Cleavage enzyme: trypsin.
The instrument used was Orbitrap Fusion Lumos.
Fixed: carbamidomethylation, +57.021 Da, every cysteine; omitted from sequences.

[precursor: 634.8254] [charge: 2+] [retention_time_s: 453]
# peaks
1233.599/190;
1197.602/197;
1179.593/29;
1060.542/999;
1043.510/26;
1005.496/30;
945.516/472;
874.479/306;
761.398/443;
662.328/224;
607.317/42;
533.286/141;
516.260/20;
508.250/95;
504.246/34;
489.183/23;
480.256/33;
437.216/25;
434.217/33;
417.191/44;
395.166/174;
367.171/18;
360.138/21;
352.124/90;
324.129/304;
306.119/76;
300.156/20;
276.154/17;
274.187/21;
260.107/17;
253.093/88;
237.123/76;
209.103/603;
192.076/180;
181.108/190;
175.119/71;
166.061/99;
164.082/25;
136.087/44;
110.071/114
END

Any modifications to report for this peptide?
The answer is no.

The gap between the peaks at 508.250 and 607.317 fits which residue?
Peak-to-peak difference 99.067; matches valine (V), residue mass 99.068.

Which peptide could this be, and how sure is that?
AHDALVEVCVR (0.99)

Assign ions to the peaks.
y1 (175.119), y2 (274.187), y3 (434.217), y4 (533.286), y5 (662.328), y6 (761.398), y7 (874.479), y8 (945.516), y9 (1060.542), y10 (1197.602), b2 (209.103), b3 (324.129), b4 (395.166), b5 (508.250), b6 (607.317), y3-NH3 (417.191), y4-NH3 (516.260), y9-NH3 (1043.510), y10-H2O (1179.593), b3-H2O (306.119), a2 (181.108), a4 (367.171), a5 (480.256), internal HD (253.093), internal VC (260.107), internal DAL (300.156), internal HDAL (437.216), immonium H (110.071)

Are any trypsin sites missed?
Zero.